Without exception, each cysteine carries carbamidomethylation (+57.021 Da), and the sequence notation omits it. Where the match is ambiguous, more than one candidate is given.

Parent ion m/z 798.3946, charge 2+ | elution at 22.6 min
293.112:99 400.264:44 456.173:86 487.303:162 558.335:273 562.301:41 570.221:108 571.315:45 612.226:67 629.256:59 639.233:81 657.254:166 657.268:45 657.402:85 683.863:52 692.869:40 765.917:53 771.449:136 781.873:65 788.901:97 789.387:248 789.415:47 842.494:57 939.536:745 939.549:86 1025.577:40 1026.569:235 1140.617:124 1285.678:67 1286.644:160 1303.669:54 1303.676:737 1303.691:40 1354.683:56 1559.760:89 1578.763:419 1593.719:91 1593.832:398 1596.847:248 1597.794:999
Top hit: YQ(+0.98)YNSPANVASRPK - 95%
Mods: deamidation on Q2
Chemical formula: C70H106N20O23
Theoretical neutral mass: 1594.7740 Da
Explained intensity: 55%
Bonds covered: 10 of 13
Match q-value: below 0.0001
Protein: T9SS C-terminal target domain-containing protein (D1632_01190, A0A3M7LDK6)
Position in protein: 406-419
Species: Chryseobacterium nematophagum
Measured neutral mass: 1594.775 Da
Residues the ladder does not order: Y1-Q2, R12-K14
Peak identities: b2 293.11, y3 400.26, b3 456.17, y4 487.30, y5 558.34, y11-NH3++ 562.30, b4 570.22, a5 629.26, b5-H2O 639.23, b5 657.25, y6 657.40, y7 771.45, parent-H2O++ 789.39, y8 842.49, y9 939.54, y10 1026.57, y11 1140.62, y12-H2O 1285.68, y12-NH3 1286.64, y12 1303.68

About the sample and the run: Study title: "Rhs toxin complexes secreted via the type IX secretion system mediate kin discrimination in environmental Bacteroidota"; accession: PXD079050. Species of origin: Chryseobacterium nematophagum. Sample details: material: culture supernatant (secreted proteins); genotype: wild type; time: overnight culture; extract: TCA precipitation. Digest: trypsin. Analysis was carried out on timsTOF HT.